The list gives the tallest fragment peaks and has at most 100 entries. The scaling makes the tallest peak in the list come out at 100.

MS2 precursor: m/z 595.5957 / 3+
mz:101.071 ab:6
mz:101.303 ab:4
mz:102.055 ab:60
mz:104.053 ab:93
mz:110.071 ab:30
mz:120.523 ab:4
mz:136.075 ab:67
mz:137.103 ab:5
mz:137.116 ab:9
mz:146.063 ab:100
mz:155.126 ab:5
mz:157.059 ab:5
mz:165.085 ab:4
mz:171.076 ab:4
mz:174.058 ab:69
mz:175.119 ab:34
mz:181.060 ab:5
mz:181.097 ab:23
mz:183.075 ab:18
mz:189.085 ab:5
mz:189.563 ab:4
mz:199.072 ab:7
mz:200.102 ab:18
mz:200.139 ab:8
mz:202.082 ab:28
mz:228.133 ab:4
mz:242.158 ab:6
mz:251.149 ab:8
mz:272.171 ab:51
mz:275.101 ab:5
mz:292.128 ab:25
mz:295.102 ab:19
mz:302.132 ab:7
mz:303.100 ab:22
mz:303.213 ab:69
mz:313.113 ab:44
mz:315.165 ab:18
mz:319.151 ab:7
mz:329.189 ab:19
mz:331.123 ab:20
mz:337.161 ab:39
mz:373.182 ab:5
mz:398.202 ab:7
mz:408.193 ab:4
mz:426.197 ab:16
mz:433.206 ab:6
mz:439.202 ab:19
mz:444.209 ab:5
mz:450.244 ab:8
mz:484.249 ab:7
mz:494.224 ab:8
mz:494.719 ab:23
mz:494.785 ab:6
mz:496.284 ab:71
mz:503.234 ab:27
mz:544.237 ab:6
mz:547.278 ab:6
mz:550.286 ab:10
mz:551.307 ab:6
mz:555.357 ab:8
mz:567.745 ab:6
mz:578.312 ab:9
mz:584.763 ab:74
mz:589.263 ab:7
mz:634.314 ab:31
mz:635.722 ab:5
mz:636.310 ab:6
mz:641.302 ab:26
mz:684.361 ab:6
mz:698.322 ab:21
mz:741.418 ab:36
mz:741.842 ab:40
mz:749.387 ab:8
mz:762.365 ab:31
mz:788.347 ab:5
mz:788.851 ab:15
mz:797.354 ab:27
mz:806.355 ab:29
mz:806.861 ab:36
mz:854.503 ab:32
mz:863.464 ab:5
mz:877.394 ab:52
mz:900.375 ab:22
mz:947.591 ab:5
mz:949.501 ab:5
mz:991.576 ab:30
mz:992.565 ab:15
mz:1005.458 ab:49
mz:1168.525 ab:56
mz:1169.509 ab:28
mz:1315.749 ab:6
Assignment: (+42.01)-MESNLYQDQSEDKR (confidence 99%)
Modifications: acetylation on the N-terminus
Molecular formula: C72H113N21O30S
Share of listed intensity explained: 64%
From protein: Small integral membrane protein 24 (SMIM24, O75264)
Observed mass: 1783.765 Da
Assigned peaks:
y1	175.119
y2	303.213
y4	547.278
y5	634.314
y6	762.365
y7	877.394
y7 2+	439.202
y8	1005.458
y8 2+	503.234
y9	1168.525
y9 2+	584.763
y10 2+	641.302
y11 2+	698.322
y12 2+	741.842
y13 2+	806.355
b1	174.058
b2	303.100
y6-NH3 2+	373.182
y8-H2O 2+	494.224
y8-NH3 2+	494.719
y13-H2O 2+	797.354
a1	146.063
a2	275.101
int. NL-CO	200.139
int. SN	202.082
int. NL	228.133
int. YQ	292.128
int. ESN-H2O	313.113
int. SNL	315.165
int. ESN	331.123
int. ESNL	444.209
immonium Q	101.071
immonium E	102.055
immonium M	104.053
immonium Y	136.075
y13 2+ iso1	806.861

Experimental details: The sample under study is from Homo sapiens. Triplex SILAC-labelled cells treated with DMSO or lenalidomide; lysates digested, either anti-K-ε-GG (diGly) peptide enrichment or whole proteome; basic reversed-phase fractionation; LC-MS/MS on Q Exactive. Conditions of this sample: extract: whole proteome; method: triplex SILAC (light/medium/heavy), basic reversed-phase fractionation, Q Exactive; silac mix: light lenalidomide 1 uM, medium lenalidomide 10 uM, heavy DMSO; fraction: 10. Protease for the digest: trypsin. Fragmentation mode: HCD.